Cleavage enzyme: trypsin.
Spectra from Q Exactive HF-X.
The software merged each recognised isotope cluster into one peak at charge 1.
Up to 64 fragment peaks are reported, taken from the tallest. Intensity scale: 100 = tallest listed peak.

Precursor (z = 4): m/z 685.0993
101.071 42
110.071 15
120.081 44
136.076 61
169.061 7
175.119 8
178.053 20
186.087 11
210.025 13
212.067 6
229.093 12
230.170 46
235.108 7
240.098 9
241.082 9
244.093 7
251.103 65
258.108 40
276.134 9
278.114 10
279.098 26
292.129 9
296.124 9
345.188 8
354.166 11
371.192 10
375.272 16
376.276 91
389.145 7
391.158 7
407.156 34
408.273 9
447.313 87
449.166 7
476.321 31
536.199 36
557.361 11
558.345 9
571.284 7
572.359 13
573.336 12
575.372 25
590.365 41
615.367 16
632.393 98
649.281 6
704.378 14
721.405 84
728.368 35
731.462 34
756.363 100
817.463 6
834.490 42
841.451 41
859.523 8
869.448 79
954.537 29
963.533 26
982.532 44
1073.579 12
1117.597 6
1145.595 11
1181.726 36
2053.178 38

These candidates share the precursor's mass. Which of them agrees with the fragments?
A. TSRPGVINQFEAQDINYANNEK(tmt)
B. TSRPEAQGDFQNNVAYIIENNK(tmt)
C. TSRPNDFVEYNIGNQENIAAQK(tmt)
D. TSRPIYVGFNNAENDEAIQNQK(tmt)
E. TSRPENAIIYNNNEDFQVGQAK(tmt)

The answer is E. b and y ions that find a matching peak: 2 for A, 3 for B, 3 for C, 4 for D and 12 for E.

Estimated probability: 0.99
Peak assignments: y_1 (376.276) | y_2 (447.313) | y_3 (575.372) | y_4 (632.393) | y_5 (731.462) | y_6 (859.523) | b_3 (345.188) | b_5 (571.284) | b_7 (756.363) | b_8 (869.448) | b_9 (982.532) | b_10 (1145.595) | y_3-H2O (557.361) | y_3-NH3 (558.345) | y_4-NH3 (615.367) | a_7 (728.368) | a_8 (841.451) | a_9 (954.537) | a_10 (1117.597) | NA internal (186.087) | NN internal (229.093) | EN internal (244.093) | FQ internal (276.134) | YN internal (278.114) | DFQ internal (391.158) | imm(Q) (101.071) | imm(F) (120.081) | imm(Y) (136.076) | cleaved tag (230.170)